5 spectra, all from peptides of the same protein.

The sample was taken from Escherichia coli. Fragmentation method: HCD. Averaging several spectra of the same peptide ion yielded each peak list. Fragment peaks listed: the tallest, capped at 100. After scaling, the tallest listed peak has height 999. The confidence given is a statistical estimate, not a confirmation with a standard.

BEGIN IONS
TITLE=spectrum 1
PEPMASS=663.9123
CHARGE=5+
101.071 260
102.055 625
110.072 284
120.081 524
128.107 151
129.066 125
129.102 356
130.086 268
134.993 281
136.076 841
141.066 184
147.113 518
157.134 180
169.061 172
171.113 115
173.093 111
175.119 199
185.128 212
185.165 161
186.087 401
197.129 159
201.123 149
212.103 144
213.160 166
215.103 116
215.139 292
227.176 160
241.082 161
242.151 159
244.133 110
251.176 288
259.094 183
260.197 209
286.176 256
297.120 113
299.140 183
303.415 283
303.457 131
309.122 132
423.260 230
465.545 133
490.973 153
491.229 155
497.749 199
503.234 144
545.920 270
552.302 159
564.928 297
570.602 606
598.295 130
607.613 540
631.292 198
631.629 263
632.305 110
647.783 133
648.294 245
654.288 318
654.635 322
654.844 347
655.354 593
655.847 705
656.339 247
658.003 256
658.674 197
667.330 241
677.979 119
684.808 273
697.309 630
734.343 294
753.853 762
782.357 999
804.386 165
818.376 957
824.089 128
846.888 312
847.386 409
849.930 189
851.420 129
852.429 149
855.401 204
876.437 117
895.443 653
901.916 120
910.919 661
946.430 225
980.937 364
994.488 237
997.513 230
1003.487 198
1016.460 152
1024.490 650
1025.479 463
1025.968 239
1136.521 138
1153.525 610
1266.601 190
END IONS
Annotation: 101.071 = imm. Q, 102.055 = imm. E, 110.072 = imm. H, 129.102 = y1-H2O, 130.086 = y1-NH3, 136.076 = imm. Y, 147.113 = y1, 157.134 = int(AL-CO), 173.093 = int(TA), 185.128 = int(AL), 185.165 = int(VI-CO), 186.087 = int(GQ), 213.160 = int(VI), 241.082 = int(EE-H2O), 244.133 = b2, 259.094 = int(EE), 260.197 = y2, 423.260 = y3, 545.920 = b15(3+), 552.302 = y4, 564.928 = b16(3+), 607.613 = b17(3+), 631.292 = b18(3+), 631.629 = b18(3+)+i, 647.783 = b12(2+), 667.330 = y5, 697.309 = b13(2+), 753.853 = b14(2+), 782.357 = y6, 818.376 = b15(2+), 846.888 = b16(2+), 847.386 = b16(2+)+i, 895.443 = y7, 901.916 = b17-H2O(2+), 910.919 = b17(2+), 946.430 = b18(2+), 980.937 = b19-H2O(2+), 1016.460 = b20-H2O(2+), 1024.490 = y8, 1025.479 = b20(2+), 1025.968 = b20(2+)+i, 1153.525 = y9, 1266.601 = y10
Assignment: DKHM(ox)TADAAAHEVIEGQASALEELDDEYLK, probability 99%

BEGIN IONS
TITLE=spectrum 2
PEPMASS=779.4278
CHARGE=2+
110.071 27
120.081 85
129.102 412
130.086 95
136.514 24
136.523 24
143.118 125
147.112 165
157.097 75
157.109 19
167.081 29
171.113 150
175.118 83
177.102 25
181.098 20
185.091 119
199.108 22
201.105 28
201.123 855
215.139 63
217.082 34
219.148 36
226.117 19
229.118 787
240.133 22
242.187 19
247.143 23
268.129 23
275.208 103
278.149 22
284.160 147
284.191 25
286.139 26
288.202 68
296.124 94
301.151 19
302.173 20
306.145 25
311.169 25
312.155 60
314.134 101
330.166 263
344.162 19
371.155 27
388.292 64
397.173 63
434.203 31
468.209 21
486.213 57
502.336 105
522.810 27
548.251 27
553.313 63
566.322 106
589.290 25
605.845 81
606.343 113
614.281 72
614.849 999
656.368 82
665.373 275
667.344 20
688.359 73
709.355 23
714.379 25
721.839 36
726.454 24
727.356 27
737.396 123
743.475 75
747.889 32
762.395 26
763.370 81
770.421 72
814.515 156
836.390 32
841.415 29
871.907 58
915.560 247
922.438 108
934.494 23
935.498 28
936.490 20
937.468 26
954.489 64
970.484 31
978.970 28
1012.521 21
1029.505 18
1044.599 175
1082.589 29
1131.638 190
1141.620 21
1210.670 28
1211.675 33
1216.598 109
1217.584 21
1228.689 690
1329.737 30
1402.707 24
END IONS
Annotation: 129.102 = y1-H2O, 130.086 = y1-NH3, 147.112 = y1, 157.097 = int(PS-CO), 167.081 = int(PS-H2O), 171.113 = int(TP-CO), 181.098 = int(TP-H2O), 185.091 = int(PS), 199.108 = int(TP), 201.123 = a2, 215.139 = int(LT), 217.082 = int(SE), 229.118 = b2, 242.187 = int(LK), 268.129 = int(TPS-H2O), 275.208 = y2, 286.139 = int(TPS), 296.124 = int(PSE-H2O), 301.151 = int(TAQ), 302.173 = a3, 312.155 = b3-H2O, 314.134 = int(PSE), 330.166 = b3, 388.292 = y3, 486.213 = int(PSETA), 502.336 = y4, 522.810 = y9(2+), 566.322 = y10(2+), 605.845 = y11-H2O(2+), 606.343 = y11-H2O(2+)+i, 614.281 = int(PSETAQ), 614.849 = y11(2+), 656.368 = y12-H2O(2+), 665.373 = y12(2+), 726.454 = y6-NH3, 743.475 = y6, 770.421 = parent-H2O(2+), 814.515 = y7, 915.560 = y8, 1044.599 = y9, 1131.638 = y10, 1210.670 = y11-H2O, 1211.675 = y11-NH3, 1228.689 = y11, 1329.737 = y12
Assignment: DLTPSETAQLNLKK, probability 99%

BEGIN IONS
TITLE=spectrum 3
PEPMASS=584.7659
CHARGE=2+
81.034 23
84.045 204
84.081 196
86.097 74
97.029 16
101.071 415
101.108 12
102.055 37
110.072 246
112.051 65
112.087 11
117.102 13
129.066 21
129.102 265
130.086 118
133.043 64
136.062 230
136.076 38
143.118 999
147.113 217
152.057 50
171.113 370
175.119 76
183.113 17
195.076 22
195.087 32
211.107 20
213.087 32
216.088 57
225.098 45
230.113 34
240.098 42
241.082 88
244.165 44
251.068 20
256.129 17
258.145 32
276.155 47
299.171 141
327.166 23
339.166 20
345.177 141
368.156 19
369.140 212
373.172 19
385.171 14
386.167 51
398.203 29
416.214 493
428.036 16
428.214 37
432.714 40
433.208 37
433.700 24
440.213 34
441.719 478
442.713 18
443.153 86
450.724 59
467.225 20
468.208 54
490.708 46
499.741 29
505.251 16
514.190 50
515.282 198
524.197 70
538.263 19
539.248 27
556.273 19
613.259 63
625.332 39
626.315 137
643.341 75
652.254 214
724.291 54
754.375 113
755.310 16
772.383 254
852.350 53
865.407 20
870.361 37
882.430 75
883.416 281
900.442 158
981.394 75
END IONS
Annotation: 84.045 = imm. E-H2O, 84.081 = imm. K-NH3, 101.071 = imm. Q, 101.108 = imm. K, 102.055 = imm. E, 129.102 = y1-H2O, 130.086 = y1-NH3, 143.118 = a2, 147.113 = y1, 171.113 = b2, 258.145 = y2-H2O, 276.155 = y2, 299.171 = b3, 345.177 = y3-H3PO4, 368.156 = int(QEQ-H2O), 386.167 = int(QEQ), 416.214 = y4-H3PO4, 428.214 = b4, 443.153 = y3, 450.724 = y8-H3PO4(2+), 490.708 = y8-H2O(2+), 514.190 = y4, 515.282 = y5-H3PO4, 538.263 = b5-H2O, 539.248 = b5-NH3, 556.273 = b5, 613.259 = y5, 643.341 = y6-H3PO4, 724.291 = y6-NH3, 772.383 = y7-H3PO4, 852.350 = y7-H2O, 870.361 = y7, 900.442 = y8-H3PO4, 981.394 = y8-NH3
Assignment: AVQEQVAS(ph)EK, probability 99%

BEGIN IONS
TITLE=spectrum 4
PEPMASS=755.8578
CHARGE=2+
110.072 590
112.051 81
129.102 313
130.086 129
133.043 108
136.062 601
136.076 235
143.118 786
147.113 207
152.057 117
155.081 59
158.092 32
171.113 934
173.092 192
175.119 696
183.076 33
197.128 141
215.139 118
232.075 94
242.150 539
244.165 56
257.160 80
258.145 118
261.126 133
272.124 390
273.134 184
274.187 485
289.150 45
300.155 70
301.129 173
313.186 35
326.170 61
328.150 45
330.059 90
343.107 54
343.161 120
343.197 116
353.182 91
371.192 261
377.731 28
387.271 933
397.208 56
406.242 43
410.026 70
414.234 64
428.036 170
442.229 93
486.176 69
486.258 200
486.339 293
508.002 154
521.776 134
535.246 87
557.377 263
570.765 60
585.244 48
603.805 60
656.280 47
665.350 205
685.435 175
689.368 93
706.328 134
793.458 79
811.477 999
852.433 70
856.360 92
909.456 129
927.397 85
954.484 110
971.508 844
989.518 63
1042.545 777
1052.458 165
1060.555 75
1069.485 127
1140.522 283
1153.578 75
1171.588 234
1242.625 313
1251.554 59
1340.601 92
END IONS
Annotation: 133.043 = imm. C(cam), 143.118 = a2, 158.092 = y1-NH3, 171.113 = b2, 175.119 = y1, 232.075 = int(AC(cam)), 242.150 = b3, 257.160 = y2-NH3, 272.124 = int(AEA), 274.187 = y2, 300.155 = int(VAE), 343.197 = a4, 353.182 = b4-H2O, 371.192 = b4, 377.731 = y7-H3PO4(2+), 387.271 = y3, 406.242 = y8-H3PO4(2+), 414.234 = a5, 442.229 = b5, 486.258 = y9-H3PO4(2+), 486.339 = y4, 521.776 = y10-H3PO4(2+), 535.246 = y9(2+), 557.377 = y5, 570.765 = y10(2+), 685.435 = y6, 811.477 = y8-H3PO4, 852.433 = y7, 856.360 = b9-H3PO4, 909.456 = y8, 927.397 = b10-H3PO4, 971.508 = y9-H3PO4, 1042.545 = y10-H3PO4, 1052.458 = y9-NH3, 1069.485 = y9, 1140.522 = y10, 1171.588 = y11-H3PO4, 1242.625 = y12-H3PO4, 1251.554 = y11-H2O, 1340.601 = y12
Assignment: AVAEAC(cam)GS(ph)QAVIVR, probability 99%

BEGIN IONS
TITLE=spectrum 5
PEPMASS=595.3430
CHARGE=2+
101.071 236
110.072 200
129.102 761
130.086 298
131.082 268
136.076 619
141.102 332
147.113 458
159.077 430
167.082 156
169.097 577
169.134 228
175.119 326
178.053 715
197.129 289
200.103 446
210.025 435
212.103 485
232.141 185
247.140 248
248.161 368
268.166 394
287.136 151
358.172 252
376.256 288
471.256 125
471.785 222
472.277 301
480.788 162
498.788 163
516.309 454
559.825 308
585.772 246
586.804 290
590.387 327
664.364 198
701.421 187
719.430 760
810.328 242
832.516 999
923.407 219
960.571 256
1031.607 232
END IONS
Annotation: 101.071 = imm. Q, 129.102 = y1-H2O, 130.086 = y1-NH3, 131.082 = a2, 147.113 = y1, 159.077 = b2, 200.103 = int(AQ), 212.103 = b3-H2O, 248.161 = y2, 287.136 = int(SAQ), 358.172 = b4, 376.256 = y3, 471.256 = b5, 472.277 = y8-NH3(2+), 480.788 = y8(2+), 516.309 = y9(2+), 559.825 = y10(2+), 590.387 = y5, 701.421 = y6-H2O, 719.430 = y6, 832.516 = y7, 960.571 = y8, 1031.607 = y9
Assignment: ASAQLETIKTK, probability 99%

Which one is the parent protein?
Phosphoenolpyruvate-protein phosphotransferase (ptsI, P08839).

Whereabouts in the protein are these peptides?
ASAQLETIKTK (50-60), DKHMTADAAAHEVIEGQASALEELDDEYLK (95-124), DLTPSETAQLNLKK (162-175), AVQEQVASEK (241-250), AVAEACGSQAVIVR (319-332).

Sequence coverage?
The sequence coverage is 79 of 575 residues, equal to 14%.